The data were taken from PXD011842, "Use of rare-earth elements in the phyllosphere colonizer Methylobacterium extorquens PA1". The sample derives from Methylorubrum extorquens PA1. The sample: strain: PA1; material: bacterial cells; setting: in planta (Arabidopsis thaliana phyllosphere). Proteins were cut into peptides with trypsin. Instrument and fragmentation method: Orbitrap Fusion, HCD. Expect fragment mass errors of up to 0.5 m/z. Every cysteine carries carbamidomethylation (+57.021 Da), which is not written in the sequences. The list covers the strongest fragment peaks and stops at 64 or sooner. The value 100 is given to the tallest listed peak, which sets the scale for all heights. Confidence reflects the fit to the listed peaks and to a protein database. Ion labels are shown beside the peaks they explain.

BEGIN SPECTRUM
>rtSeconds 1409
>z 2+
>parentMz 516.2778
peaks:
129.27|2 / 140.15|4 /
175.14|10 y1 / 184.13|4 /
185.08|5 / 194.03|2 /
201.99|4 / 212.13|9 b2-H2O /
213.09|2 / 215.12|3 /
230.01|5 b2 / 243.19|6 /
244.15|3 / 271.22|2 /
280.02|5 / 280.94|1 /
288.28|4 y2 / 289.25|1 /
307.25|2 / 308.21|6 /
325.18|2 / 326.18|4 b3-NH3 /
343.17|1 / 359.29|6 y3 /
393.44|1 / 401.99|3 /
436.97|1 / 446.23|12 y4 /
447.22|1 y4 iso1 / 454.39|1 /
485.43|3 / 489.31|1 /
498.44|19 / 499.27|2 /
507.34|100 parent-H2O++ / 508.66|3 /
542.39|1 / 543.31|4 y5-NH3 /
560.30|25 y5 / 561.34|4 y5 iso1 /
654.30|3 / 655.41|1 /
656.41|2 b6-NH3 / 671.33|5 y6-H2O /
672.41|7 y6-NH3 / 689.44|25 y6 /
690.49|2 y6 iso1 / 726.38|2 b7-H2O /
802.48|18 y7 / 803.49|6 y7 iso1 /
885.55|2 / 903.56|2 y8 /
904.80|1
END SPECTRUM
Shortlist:
* QTLENSAIR 99%
PTMs: none; Neutral mass: 1030.541 Da; Residues whose order the peaks leave open: none